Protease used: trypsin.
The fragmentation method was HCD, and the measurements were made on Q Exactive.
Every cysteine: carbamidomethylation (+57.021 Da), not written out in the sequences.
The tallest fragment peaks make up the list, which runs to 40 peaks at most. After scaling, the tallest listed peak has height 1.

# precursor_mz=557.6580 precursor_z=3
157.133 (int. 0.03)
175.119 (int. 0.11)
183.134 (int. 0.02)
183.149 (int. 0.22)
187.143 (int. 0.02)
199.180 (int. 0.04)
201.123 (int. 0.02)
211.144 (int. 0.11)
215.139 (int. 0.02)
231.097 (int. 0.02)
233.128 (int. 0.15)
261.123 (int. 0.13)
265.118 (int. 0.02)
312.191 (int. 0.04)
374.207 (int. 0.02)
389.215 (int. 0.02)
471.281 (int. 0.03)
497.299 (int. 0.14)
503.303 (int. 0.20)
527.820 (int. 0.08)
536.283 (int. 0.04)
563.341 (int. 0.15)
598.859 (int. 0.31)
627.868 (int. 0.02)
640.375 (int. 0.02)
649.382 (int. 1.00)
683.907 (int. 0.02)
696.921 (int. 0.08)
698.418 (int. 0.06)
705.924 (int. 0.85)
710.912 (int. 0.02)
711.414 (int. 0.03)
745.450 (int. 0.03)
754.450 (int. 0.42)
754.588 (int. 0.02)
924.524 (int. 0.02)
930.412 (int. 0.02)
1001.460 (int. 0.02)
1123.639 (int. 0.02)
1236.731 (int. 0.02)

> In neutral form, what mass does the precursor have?
1669.952 Da, found by subtracting 1.00728 from the m/z and multiplying the difference by 3.

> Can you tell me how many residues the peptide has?
Residues: 15.

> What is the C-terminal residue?
Residue: arginine (R).

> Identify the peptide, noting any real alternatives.
YPLTAALSRPLIAER
ID confidence: confident

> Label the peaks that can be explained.
* 175.119 = y1
* 698.418 = y6
* 471.281 = y8^2
* 527.820 = y9^2
* 563.341 = y10^2
* 598.859 = y11^2
* 649.382 = y12^2
* 705.924 = y13^2
* 754.450 = y14^2
* 503.303 = y14^3
* 261.123 = b2
* 374.207 = b3
* 924.524 = y8-NH3
* 696.921 = y13-H2O^2
* 745.450 = y14-H2O^2
* 640.375 = b12-NH3^2
* 233.128 = a2
* 183.149 = internal PL-CO
* 187.143 = internal LT-CO
* 201.123 = internal LS
* 211.144 = internal PL
* 215.139 = internal LT
* 312.191 = internal PLT